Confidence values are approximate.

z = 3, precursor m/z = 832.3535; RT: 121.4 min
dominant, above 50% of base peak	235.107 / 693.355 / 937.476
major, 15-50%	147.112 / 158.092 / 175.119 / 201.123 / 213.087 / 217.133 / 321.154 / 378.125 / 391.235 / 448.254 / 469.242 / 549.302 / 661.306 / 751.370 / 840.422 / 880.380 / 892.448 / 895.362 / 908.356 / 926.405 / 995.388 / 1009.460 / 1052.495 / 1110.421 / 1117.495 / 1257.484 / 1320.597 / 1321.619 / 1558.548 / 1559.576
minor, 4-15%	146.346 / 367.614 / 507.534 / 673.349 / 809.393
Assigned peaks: y1 (147.11) | DP internal (213.09) | FS internal (235.11) | y3 (391.24) | y4 (448.25) | y9²⁺ (469.24) | y5 (549.30) | y7 (693.36) | y8 (840.42) | b8 (908.36) | y9 (937.48) | b9 (995.39) | y10 (1052.50) | b11 (1257.48)
Putative peptide: [Carbamidomethyl]-DFSGSHGYSFDDADPFGSTGPFK
Confidence: 35%
Next best: DFSGSH[Carbamidomethyl]GYSFDDADPFGSTGPFK - 30%
The fragments leave the site open.
Neutral mass: 2494.039 Da

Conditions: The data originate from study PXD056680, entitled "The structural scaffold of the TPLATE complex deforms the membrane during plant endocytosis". The sample comes from Arabidopsis thaliana. Digestion protease: trypsin.